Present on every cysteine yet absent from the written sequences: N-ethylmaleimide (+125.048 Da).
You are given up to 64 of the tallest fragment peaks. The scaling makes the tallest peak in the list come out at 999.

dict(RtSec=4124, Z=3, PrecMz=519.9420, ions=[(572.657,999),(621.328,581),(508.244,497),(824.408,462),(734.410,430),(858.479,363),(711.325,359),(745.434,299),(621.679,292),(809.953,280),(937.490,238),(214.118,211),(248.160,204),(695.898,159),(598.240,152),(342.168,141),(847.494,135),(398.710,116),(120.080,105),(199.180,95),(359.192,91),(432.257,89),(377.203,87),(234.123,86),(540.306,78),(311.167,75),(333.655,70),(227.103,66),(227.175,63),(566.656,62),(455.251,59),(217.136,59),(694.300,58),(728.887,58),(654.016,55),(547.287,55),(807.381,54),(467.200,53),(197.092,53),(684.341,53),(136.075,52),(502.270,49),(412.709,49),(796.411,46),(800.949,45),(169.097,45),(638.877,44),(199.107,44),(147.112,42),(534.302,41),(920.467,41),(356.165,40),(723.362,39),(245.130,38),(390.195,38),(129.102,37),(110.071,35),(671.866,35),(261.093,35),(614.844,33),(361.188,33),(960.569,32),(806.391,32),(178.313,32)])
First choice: TNNHMLLLIMETK (confidence 0.99)
Modifications: none
Precursor mass error: -0.8 ppm
Cleavages seen: 12 of 12
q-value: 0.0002
Residues whose order the peaks leave open: none
Peak labels: 147.112: y1, 248.160: y2, 377.203: y3, 508.244: y4, 621.328: y5, 311.167: y5²⁺, 734.410: y6, 847.494: y7, 614.844: y10²⁺, 671.866: y11²⁺, 728.887: y12²⁺, 467.200: b4, 598.240: b5, 711.325: b6, 356.165: b6²⁺, 824.408: b7, 412.709: b7²⁺, 937.490: b8, 129.102: y1-H2O, 359.192: y3-H2O, 694.300: b6-NH3, 806.391: b7-H2O, 807.381: b7-NH3, 920.467: b8-NH3, 796.411: a7, 199.180: internal-LL-CO, 217.136: internal-ML-CO, 227.175: internal-LL, 245.130: internal-ML, 110.071: immonium H

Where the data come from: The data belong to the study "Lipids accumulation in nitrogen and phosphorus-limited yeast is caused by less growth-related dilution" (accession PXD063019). Species listed for the study: Yarrowia lipolytica and Rhodotorula toruloides. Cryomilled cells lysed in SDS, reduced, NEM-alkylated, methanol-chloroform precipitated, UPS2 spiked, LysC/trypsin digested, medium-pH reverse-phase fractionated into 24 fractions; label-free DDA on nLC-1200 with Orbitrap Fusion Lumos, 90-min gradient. The sample was digested using trypsin. Tandem mass spectra were obtained by HCD.